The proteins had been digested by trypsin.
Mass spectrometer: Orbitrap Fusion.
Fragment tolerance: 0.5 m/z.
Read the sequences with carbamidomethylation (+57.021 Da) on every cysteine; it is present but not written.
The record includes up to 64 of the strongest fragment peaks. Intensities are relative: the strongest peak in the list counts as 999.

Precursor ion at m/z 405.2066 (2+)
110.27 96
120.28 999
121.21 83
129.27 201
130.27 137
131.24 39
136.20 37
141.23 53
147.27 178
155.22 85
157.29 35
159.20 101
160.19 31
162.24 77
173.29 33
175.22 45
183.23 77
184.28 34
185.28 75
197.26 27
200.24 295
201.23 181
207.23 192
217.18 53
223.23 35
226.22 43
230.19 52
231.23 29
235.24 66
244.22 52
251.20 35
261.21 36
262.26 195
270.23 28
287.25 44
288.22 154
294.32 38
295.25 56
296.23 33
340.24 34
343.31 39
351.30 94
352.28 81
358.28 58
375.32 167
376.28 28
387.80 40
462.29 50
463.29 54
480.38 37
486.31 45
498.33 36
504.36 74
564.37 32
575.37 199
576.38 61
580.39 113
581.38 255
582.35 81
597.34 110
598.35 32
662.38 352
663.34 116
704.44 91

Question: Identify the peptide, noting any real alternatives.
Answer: FSAELDK [0.99]

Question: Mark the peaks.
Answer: 662.38 y6+ | 129.27 y1-H2O+ | 575.37 y5+ | 262.26 y2+ | 207.23 a2+ | 147.27 y1+ | 375.32 y3+ | 288.22 b3-H2O+ | 504.36 y4+ | 235.24 b2+ | 576.38 y5+ iso1 | 358.28 y3-NH3+ | 217.18 b2-H2O+ | 486.31 y4-H2O+ | 376.28 y3+ iso1